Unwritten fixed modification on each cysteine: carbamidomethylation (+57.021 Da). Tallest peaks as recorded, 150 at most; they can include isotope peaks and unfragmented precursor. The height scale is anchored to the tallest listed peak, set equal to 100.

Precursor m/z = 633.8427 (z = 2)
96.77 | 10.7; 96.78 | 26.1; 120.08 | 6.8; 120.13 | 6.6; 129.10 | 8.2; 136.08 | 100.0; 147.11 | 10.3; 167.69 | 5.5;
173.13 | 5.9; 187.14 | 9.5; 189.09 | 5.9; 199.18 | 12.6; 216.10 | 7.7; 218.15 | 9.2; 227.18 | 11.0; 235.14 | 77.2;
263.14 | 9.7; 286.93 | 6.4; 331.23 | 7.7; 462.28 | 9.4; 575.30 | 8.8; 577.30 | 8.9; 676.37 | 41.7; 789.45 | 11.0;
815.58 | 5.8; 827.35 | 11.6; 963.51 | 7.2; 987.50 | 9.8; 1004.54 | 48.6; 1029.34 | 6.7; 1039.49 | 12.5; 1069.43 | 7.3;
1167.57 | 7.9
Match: VYTNLVDMLAK
P(correct): 99%
Close rivals: none
Modified residues: none
Chemical formula: C57H95N13O17S
Precursor mass error: +1.5 ppm
Neutral mass: 1265.671 Da
Residues whose order the peaks leave open: V1-Y2, T3-N4
Fragment ions: 129.10 [y(1)-H2O], 136.08 [Imm-Y], 147.11 [y(1)], 216.10 [internal TN], 218.15 [y(2)], 235.14 [a(2)], 263.14 [b(2)], 331.23 [y(3)], 462.28 [y(4)], 575.30 [y(10)-H2O++], 577.30 [y(5)], 676.37 [y(6)], 789.45 [y(7)], 1004.54 [y(9)]

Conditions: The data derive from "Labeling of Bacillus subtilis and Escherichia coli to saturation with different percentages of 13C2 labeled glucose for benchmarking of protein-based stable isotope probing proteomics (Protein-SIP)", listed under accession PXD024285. Organisms in this study: Escherichia coli and Bacillus subtilis subsp. subtilis 6051-HGW. Recorded for this sample: strain: ATCC 6051; material: cells; medium: Bacillus minimal medium with glucose; treatment: glucose-2-13C labeling; dose: 0% 13C2 glucose (natural abundance). Digestion enzyme: trypsin. Fragmentation: HCD; instrument: Q Exactive Plus.